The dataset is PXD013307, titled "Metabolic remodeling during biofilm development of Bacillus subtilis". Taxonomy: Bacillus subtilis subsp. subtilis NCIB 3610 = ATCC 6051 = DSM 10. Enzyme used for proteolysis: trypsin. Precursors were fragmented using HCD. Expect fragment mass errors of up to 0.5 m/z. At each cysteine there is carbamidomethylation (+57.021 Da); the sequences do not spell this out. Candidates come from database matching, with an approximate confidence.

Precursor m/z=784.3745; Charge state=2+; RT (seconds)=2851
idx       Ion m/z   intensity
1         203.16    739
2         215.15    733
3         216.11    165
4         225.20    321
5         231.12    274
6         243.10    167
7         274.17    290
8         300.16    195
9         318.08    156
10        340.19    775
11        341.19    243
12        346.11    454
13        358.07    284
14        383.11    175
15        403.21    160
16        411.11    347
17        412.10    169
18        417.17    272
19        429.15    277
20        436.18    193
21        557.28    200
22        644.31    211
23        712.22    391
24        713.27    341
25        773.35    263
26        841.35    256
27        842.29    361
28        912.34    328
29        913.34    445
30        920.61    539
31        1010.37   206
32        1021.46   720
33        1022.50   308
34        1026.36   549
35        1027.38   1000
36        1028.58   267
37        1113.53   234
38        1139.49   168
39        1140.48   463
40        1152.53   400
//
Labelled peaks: 215.15 [a2] | 243.10 [b2] | 358.07 [b3] | 411.11 [b4-H2O] | 429.15 [b4] | 436.18 [y3] | 712.22 [y5] | 841.35 [y6] | 912.34 [y7] | 1026.36 [y8] | 1139.49 [y9]
Top hit: EIDALNAEFENFR (firm)
PTMs: none
Monoisotopic mass: 1566.7314 Da
Share of listed intensity explained: 26%
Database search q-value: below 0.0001
Order not shown by the fragments: E1-I2, F9-E10, N11-R13